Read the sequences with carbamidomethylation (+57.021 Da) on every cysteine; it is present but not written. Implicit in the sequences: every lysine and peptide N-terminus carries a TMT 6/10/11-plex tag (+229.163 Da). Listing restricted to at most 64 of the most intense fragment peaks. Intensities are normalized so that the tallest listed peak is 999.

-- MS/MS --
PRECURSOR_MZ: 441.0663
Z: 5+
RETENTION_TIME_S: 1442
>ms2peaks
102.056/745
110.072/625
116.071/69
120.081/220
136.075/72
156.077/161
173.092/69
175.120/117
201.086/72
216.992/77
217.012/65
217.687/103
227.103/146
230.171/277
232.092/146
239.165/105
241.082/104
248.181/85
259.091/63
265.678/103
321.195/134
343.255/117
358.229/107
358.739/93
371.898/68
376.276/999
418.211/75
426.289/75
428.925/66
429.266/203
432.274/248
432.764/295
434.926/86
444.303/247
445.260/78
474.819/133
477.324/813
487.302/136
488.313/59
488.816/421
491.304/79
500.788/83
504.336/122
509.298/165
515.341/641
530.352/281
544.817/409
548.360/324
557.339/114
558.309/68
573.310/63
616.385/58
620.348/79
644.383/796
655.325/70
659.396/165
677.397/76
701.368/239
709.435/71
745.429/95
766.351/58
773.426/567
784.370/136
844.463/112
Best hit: KEFLHAQEEVKR (confident)
PTMs: only the fixed ones
Theoretical neutral mass: 2200.2937 Da
Precursor error: +0.7 ppm
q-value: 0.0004
Protein: 26S proteasome regulatory subunit 6B (Psmc4, Q63570)
Position in protein: 70-81
Stretches of unproven order: K1-E2, Q7-K11
Ion assignments: y1 (175.120), y6^2 (509.298), y7^2 (544.817), b2^2 (358.739), b3^2 (432.274), b4^2 (488.816), b5^2 (557.339), b5^3 (371.898), y6-17^2 (500.788), Imm-E (102.056), Imm-H (110.072), Imm-F (120.081), intact tag (230.171)
Further peaks fit a co-eluting peptide: ITAEEATK, charge 3, m/z 440.93; its peaks: y1 (376.276), b2 (444.303), y2 (477.324), b3 (515.341), y3 (548.360), b4 (644.383), b5 (773.426), b6 (844.463)

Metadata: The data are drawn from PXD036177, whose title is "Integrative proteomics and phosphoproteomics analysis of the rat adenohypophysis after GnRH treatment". The sample was prepared from Rattus norvegicus. Experimental condition: material: adenohypophysis; multiplexed conditions: negative control and GnRH (gonadorelin) treated. Proteolytic enzyme: trypsin. Which instrument and fragmentation? Q Exactive HF and HCD.